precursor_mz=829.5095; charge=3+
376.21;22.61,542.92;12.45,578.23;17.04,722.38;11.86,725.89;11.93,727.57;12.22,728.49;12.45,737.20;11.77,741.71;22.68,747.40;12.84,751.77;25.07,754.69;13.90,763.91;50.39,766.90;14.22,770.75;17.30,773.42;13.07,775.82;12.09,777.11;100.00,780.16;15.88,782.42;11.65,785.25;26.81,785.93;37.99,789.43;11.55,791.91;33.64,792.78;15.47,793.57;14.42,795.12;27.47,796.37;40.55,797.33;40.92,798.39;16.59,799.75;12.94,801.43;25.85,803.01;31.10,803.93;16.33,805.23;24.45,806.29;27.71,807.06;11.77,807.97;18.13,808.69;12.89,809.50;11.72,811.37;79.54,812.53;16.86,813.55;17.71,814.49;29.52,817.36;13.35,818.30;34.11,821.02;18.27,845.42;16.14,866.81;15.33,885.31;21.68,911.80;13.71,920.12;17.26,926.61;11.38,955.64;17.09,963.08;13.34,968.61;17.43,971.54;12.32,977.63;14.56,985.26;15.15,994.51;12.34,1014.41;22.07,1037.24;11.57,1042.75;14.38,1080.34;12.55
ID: (tmt)-ALPLIVGAQLIHADK(ac)LGEK(tmt)
Match confidence: 0.90
Modifications: a TMT 6/10/11-plex tag on the N-terminus, acetylation on K15 and a TMT 6/10/11-plex tag on K19 | Precursor error: +1.2 ppm | Explained intensity: 12% | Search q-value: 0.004 | Protein's organism: Homo sapiens | Observed mass: 2485.507 Da | Order not shown by the fragments: A1-L2, P3-G7, A8-H12, K15-L16, G17-E18
Interpreted peaks: 376.21: y1; 728.49: b12^2; 763.91: b13^2; 797.33: y12^2; 845.42: y5; 963.08: b16^2; 1037.24: y17^2

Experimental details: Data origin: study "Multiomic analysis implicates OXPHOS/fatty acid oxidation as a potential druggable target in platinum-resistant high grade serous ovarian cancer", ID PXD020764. The sample analysed here came from Homo sapiens. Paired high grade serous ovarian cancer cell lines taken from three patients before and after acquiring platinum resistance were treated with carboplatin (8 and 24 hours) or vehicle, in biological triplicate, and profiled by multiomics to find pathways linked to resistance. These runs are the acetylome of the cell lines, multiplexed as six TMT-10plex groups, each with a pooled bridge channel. Sample details: material: cells; health: high grade serous ovarian cancer; extract: acetyl-lysine peptide enrichment (acetylome); multiplexed conditions: cell line pairs (platinum-sensitive and resistant), carboplatin 8 h, 24 h or vehicle, plus bridge channel. The peptides result from digestion with trypsin. Instrument: Orbitrap Fusion, CID. MS2 resolution: low (0.5 m/z tolerance).